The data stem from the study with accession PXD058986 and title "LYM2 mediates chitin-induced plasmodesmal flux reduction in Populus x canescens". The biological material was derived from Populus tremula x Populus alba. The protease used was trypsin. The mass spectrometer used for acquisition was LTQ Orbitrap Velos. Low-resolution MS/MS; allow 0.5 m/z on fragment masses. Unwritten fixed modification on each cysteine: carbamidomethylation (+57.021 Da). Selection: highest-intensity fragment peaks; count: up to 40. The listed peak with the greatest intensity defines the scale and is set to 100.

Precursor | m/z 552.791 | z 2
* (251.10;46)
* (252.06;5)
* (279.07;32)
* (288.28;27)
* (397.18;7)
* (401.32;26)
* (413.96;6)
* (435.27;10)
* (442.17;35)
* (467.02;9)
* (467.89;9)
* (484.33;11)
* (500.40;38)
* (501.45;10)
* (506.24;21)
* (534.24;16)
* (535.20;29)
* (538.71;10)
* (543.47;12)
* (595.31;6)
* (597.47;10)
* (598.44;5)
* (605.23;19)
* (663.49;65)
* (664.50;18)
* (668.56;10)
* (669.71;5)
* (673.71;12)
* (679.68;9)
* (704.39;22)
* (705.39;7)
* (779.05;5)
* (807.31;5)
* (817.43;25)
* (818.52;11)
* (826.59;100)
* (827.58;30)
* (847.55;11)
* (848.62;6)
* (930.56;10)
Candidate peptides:
* DYYYVLLR | 0.99
Mods: none
Elemental formula: C54H77N11O14
Theoretical neutral mass: 1103.5651 Da
Bond coverage: 6 of 7
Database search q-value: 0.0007
Observed mass: 1103.567 Da
Fragment assignments: a2 251.10; b2 279.07; y2 288.28; y3 401.32; y6²⁺ 413.96; b3 442.17; y4 500.40; y4 13C 501.45; b4 605.23; y5 663.49; y5 13C 664.50; b5 704.39; b5 13C 705.39; b6 817.43; b6 13C 818.52; y6 826.59; y6 13C 827.58; b7 930.56